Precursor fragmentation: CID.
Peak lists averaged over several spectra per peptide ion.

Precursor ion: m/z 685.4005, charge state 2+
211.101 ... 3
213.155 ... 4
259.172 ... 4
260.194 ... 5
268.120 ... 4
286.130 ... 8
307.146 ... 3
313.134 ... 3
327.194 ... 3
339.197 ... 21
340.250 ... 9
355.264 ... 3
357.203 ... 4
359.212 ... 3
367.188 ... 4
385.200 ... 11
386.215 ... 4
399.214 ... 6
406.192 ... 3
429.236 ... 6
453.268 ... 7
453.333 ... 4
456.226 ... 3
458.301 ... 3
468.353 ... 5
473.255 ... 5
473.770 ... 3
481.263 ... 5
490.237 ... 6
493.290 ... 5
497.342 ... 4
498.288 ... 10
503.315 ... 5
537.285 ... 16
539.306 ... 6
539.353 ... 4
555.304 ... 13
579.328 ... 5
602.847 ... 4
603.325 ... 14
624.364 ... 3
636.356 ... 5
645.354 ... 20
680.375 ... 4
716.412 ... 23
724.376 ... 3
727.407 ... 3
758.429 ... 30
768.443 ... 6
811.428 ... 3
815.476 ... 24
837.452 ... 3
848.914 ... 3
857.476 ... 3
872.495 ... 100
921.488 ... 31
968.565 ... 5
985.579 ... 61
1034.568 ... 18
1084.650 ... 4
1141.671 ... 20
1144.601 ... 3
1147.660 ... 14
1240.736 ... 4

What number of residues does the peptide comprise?
13 residues in total.

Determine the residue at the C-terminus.
It is lysine (K).

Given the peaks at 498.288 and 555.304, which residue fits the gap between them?
Spacing 57.016 -> glycine (G), residue mass 57.021.

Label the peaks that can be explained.
260.194: y2, 490.237: y4, 603.325: y5, 716.412: y6, 815.476: y7, 872.495: y8, 985.579: y9, 493.290: y9++, 1084.650: y10, 1141.671: y11, 1240.736: y12, 286.130: b3, 385.200: b4, 498.288: b5, 555.304: b6, 357.203: y3-H2O, 968.565: y9-NH3, 211.101: b2-H2O, 268.120: b3-H2O, 367.188: b4-H2O, 537.285: b6-H2O, 636.356: b7-H2O, 213.155: int VL, 327.194: int GVLG

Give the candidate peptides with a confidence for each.
EVGVLGVLLDDLK
Estimated confidence: 0.99
Other contenders: none found